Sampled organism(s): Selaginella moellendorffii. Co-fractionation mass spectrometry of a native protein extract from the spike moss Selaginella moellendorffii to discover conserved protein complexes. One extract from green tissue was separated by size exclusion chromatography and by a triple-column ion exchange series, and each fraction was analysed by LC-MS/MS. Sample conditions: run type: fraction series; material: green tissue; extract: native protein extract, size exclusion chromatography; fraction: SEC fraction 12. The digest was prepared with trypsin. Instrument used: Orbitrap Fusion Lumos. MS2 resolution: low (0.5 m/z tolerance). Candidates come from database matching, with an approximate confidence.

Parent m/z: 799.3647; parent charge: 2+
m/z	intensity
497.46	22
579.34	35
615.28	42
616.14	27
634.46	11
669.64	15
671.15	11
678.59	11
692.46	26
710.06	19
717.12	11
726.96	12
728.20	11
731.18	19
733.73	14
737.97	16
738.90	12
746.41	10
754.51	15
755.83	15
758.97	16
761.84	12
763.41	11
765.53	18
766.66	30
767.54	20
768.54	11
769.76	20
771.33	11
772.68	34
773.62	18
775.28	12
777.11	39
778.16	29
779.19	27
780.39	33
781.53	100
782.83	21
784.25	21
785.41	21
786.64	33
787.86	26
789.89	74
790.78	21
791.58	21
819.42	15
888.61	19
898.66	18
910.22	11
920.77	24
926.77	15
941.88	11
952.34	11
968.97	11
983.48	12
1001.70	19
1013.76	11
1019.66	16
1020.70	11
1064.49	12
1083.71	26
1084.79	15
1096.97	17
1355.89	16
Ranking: {"EISNAYEVLSDDDK": "99%"}
Molecular formula: C67H104N16O29; Calculated mass: 1596.7155 Da; Bond coverage: 6 of 13; Precursor neutral mass: 1596.715 Da; Order not shown by the fragments: E1-I2, S3-A5, S10-K14
Fragment assignments:
497.46,b5-18
579.34,y5
678.59,b6 or y12^2
692.46,y6
789.89,precursor-18^2
791.58,y7
888.61,b8-18
920.77,y8
1001.70,b9-18
1019.66,b9
1020.70,b9 13C
1083.71,y9
1084.79,y9 13C
1355.89,y12